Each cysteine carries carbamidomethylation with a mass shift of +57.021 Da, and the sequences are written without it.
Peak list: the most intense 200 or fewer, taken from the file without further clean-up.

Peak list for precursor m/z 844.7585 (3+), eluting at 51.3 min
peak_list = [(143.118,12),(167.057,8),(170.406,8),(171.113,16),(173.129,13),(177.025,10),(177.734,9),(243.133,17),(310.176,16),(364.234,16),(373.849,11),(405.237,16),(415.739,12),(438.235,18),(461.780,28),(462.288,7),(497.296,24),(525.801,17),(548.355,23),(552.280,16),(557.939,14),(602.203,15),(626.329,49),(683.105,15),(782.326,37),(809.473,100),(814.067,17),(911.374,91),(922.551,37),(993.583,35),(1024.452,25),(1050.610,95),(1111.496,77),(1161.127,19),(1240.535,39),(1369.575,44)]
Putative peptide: HLLIAFGGLAGLEESIEDDNQYK
Est. probability: 0.99
Modifications: none
Molecular formula: C113H174N28O38
Monoisotopic mass: 2531.2544 Da
Mass error: -0.3 ppm
Explained intensity: 78%
Backbone bonds with an ion: 15 of 22
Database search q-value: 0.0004
Measured neutral mass: 2531.254 Da
Fragment annotation:
143.118,internal GL-CO
171.113,internal GL
243.133,internal LE
310.176,y2
364.234,b3
405.237,b8 2+
438.235,y3
461.780,b9 2+
497.296,b10 2+
548.355,b5
552.280,y4
782.326,y6
809.473,b8
911.374,y7
922.551,b9
993.583,b10
1024.452,y8
1050.610,b11
1111.496,y9
1240.535,y10
1369.575,y11

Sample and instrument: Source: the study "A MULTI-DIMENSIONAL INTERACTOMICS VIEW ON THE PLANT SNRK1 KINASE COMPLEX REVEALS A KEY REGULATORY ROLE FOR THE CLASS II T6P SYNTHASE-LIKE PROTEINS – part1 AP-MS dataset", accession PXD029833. Taxonomy: Arabidopsis thaliana. The protein sample was treated with trypsin for digestion.